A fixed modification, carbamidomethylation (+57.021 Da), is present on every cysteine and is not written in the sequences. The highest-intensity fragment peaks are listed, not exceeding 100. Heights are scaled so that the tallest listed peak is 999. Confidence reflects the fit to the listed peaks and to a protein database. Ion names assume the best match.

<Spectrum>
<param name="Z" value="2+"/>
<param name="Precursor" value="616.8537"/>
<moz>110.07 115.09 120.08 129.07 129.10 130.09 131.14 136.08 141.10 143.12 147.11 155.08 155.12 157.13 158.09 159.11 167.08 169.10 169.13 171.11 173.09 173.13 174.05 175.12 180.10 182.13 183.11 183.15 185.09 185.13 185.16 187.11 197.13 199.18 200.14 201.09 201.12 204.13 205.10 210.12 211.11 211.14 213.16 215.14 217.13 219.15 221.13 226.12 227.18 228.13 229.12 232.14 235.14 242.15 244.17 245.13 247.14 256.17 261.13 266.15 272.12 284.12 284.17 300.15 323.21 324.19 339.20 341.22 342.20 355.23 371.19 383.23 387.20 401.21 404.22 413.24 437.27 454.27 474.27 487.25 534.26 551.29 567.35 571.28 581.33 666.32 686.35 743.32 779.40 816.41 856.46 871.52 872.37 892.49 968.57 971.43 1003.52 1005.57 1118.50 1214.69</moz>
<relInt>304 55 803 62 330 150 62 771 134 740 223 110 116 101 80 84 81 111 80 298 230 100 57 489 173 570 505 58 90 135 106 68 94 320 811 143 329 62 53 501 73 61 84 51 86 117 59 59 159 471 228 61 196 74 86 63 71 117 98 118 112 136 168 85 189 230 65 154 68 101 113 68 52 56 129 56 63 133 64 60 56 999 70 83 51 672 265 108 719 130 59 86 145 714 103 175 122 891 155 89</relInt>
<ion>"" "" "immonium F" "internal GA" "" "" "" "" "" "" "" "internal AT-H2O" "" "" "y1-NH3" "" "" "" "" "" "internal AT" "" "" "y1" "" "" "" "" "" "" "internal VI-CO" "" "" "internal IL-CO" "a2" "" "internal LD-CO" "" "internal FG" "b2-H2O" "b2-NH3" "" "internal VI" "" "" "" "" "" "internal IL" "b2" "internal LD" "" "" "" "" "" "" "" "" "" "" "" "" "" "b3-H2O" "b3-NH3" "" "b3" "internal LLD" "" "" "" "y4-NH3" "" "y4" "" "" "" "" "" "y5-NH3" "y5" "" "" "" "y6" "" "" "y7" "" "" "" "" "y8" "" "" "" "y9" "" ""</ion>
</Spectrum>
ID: QVILLDFGATR
ID confidence: 99%
Elemental formula: C56H93N15O16
Theoretical neutral mass: 1231.6925 Da
Cleavages seen: 7 of 10
Order not shown by the fragments: Q1-V2, G8-T10

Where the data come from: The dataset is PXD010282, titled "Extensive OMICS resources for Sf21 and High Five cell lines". Species listed for the study: Spodoptera frugiperda and Trichoplusia ni. Recorded for this sample: strain: Sf21; material: cells; extract: tryptic peptides, high pH reversed-phase prefractionated; method: MaxQuant Andromeda peak list, HCD FTMS. Digest: trypsin. These are deconvoluted peaks, so an ion of higher charge, the precursor included, can appear at its 1+ m/z.